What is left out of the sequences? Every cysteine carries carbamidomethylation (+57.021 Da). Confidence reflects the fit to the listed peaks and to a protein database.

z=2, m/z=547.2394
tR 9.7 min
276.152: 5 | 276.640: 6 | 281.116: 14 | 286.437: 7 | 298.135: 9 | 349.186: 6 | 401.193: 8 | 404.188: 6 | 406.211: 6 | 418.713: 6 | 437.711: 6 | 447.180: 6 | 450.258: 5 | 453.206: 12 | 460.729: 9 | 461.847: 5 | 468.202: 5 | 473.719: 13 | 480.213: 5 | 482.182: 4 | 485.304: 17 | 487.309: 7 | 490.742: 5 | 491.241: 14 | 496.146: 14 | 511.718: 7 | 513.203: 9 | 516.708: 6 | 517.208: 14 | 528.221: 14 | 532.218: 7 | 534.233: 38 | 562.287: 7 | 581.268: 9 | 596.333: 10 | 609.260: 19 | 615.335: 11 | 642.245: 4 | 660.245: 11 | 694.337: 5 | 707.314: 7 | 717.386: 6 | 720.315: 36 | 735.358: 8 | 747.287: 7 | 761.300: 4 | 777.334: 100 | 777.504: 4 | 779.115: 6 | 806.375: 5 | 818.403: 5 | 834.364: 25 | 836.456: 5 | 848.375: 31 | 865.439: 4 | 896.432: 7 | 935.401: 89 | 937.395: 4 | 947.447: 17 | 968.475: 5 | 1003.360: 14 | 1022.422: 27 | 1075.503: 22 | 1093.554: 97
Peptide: ASSAGWEEEK
Match confidence: 99%
Modified residues: none | Precursor mass error: -7.4 ppm | Intensity explained: 39% | Backbone bonds with an ion: 7 of 9 | Protein's organism: Periconia digitata | Observed mass: 1092.464 Da
Explained peaks:
276.152 → y2
534.233 → y4
720.315 → y5
777.334 → y6
848.375 → y7
935.401 → y8
468.202 → y8(2+)
1022.422 → y9
511.718 → y9(2+)
517.208 → y4-NH3
Probable second peptide in the scan: LDNHEPQLK (2+), giving b4 480.213, y4 485.304, b5 609.260, b7 834.364, y7 865.439, b8 947.447

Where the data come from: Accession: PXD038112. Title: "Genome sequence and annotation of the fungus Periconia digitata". The sample under study is from Periconia digitata. Enzymatic digestion was performed using trypsin. Run on timsTOF Pro.